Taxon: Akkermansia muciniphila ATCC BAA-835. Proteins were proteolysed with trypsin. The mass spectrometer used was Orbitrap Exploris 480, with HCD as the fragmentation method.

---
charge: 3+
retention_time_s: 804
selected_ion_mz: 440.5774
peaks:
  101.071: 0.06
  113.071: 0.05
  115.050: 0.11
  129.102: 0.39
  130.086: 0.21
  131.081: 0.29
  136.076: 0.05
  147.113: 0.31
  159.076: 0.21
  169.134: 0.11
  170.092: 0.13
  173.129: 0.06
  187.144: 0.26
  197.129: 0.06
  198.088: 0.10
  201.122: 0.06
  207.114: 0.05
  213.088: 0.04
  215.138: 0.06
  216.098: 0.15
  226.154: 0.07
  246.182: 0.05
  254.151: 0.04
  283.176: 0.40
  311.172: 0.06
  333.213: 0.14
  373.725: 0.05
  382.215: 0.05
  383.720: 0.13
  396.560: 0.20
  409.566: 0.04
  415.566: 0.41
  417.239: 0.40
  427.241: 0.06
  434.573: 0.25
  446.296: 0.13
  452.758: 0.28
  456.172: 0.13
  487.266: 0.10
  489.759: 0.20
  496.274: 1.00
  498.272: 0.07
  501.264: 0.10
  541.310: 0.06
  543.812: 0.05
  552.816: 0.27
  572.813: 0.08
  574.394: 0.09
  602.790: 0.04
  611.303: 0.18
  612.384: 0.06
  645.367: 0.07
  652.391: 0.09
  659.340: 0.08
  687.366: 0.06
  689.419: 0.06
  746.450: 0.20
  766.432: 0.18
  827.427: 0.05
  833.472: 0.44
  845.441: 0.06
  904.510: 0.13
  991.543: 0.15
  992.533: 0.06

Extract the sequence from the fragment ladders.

The precursor at m/z 440.5774 with charge 3+ has a neutral mass of 1318.710 Da.

y-ion series, C-terminus onward, starting at 19.018 (water plus a proton):
y1 147.113: +128.095 = K
y2 246.182: +99.069 = V
y3 333.213: +87.031 = S
y4 446.296: +113.083 = L/I
y5 574.394: +128.098 = K
y6 689.419: +115.025 = D
y8 833.472: +144.053 = possibly G + S
y9 904.510: +71.038 = A
y10 991.543: +87.033 = S
From the final y ion to the whole peptide (MH+): 328.17 = a gap, not read here

b ions read from the N-terminal end; the starting point is a proton (1.007):
b(n) 115.050: +114.043 = tentatively N, or G + G
b(n) 216.098: +101.048 = T

Across the two ladders, b 216.098 to the complement of y 991.543: 113.08 = L/I

So far the sequence reads [114.043 Da]TLSA[144.053 Da]DKLSVK, with masses in place of the unread parts. Any L could be I.

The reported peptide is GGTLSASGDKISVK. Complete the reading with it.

- GG: calculated 114.043, observed 114.043
- SG: calculated 144.053, observed 144.053
Whole peptide: calculated 1318.709 Da, measured 1318.710.

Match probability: 99%
Ion assignments:
* 115.05 = b2
* 129.10 = y1-H2O
* 130.09 = y1-NH3
* 131.08 = int. GT-CO
* 147.11 = y1
* 159.08 = int. GT
* 173.13 = int. LS-CO
* 198.09 = b3-H2O
* 201.12 = int. LS
* 215.14 = y4-NH3^2
* 216.10 = b3
* 246.18 = y2
* 311.17 = b4-H2O
* 333.21 = y3
* 373.73 = y7^2
* 417.24 = y8^2
* 434.57 = p-H2O^3
* 446.30 = y4
* 452.76 = y9^2
* 487.27 = y10-H2O^2
* 496.27 = y10^2
* 543.81 = y11-H2O^2
* 552.82 = y11^2
* 574.39 = y5
* 689.42 = y6
* 833.47 = y8
* 904.51 = y9
* 991.54 = y10